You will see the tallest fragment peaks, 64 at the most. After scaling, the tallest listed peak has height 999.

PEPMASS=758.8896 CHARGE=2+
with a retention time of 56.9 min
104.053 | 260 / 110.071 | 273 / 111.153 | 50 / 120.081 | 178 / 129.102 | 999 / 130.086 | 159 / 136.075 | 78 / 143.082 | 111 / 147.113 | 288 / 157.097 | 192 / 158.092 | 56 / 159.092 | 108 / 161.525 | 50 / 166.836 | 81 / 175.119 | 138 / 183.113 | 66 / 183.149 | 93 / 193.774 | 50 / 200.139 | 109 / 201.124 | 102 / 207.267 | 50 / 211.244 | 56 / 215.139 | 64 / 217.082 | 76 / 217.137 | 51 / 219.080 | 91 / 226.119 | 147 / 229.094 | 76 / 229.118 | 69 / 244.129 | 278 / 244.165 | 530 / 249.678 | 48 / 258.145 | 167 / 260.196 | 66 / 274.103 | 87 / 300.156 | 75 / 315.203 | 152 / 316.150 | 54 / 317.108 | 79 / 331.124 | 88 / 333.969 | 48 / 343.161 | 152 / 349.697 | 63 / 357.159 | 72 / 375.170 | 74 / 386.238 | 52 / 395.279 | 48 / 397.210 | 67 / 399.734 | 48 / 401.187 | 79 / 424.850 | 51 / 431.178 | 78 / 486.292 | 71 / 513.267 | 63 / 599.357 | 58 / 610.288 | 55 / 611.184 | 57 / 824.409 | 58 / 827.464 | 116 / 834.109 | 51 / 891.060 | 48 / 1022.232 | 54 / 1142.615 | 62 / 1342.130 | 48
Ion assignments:
147.113 y1 +K
244.165 y2 +P
315.203 y3 +A
386.238 y4 +A
599.357 y6 +NV
827.464 y8 +DL
1142.615 y11 +SEV
157.097 b1 +(+43.01)-I
244.129 b2 +S
375.170 b3 +M
130.086 y1-NH3
226.119 b2-H2O
357.159 b3-H2O
129.102 a1
143.082 AA internal
201.124 EV-CO internal
217.082 SE internal
219.080 SM internal
229.118 EV internal
316.150 SEV internal
343.161 DLN internal
431.178 SEVD internal
104.053 imm M
Assignment: (+43.01)-ISMSEVDLNVAAPK
Match confidence: confident
Modifications: carbamylation on the N-terminus; Elemental formula: C64H109N17O23S; Theoretical neutral mass: 1515.7603 Da; Precursor mass error: +2.9 ppm; Measured neutral mass: 1515.765 Da

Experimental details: The sample was taken from Homo sapiens. The sample: clinical group: histologically normal; time: adult; material: monocytes; extract: basic reversed-phase peptide fractionation; method: basic reversed-phase fractionation, LTQ Orbitrap Velos; fraction: 09. Protein cleavage by trypsin. Peptide fragmentation: HCD.